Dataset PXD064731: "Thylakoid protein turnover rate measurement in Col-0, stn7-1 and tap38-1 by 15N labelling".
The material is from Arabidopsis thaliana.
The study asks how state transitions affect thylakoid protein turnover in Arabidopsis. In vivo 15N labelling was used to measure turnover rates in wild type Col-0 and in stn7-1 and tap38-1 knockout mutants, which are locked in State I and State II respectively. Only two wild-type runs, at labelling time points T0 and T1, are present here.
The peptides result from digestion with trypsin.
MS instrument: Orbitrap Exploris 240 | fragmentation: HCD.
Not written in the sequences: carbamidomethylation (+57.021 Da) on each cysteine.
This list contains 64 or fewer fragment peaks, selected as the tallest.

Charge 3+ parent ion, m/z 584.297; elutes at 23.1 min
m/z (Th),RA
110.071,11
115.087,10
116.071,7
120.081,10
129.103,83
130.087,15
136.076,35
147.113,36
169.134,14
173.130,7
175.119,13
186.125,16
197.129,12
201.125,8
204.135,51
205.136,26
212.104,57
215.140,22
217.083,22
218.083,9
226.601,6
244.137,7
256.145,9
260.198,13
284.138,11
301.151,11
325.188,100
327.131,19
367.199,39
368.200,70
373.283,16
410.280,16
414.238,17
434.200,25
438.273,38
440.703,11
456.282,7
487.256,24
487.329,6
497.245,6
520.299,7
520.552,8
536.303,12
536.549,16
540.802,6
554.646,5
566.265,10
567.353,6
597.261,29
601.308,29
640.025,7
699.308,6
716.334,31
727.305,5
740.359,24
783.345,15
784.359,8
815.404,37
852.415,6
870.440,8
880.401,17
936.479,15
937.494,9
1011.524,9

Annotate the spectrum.
y1 +R at 175.119, y4 +PNT at 487.256, y4 2+ at 244.137, y5 +N at 601.308, y6 +D at 716.334, y7 +V at 815.404, y9 +PV at 1011.524, b2 +GK at 186.125, b3 +D at 301.151, b4 +I at 414.238, b5 2+ +P at 256.145, b7 +ND at 740.359, b9 +PV at 936.479, y6-NH3 at 699.308, int(IPN) at 325.188, int(PND) at 327.131

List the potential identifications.
GKDIPNDPVVDNPNTR, confident, 99%

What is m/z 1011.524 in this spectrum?
m/z 1011.524: y9, the last 9 residues (PVVDNPNTR), charge 1+.